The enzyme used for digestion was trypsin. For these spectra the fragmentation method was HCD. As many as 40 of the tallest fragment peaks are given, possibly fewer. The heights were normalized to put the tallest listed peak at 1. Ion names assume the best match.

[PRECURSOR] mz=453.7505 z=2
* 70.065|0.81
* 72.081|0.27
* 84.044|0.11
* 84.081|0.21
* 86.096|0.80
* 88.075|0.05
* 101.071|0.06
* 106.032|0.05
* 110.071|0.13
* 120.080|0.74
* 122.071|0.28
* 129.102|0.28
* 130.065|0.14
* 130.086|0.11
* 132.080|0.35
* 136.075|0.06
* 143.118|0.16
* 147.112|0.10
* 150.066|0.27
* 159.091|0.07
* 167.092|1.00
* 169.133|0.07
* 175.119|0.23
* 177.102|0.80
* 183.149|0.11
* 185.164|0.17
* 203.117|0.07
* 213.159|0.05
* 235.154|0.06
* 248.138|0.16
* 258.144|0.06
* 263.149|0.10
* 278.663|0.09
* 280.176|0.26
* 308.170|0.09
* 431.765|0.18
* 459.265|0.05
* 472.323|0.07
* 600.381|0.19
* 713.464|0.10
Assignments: 147.11 is y1, 129.10 is y1-18, 130.09 is y1-17, 258.14 is y2-18, 177.10 is a1, 248.14 is a2, 84.04 is immonium E-18, 84.08 is immonium K-17, 86.10 is immonium L/I, 120.08 is immonium F
Shortlist:
- (+57.02)-FAEIIEK [very low]
Observed mass: 905.486 Da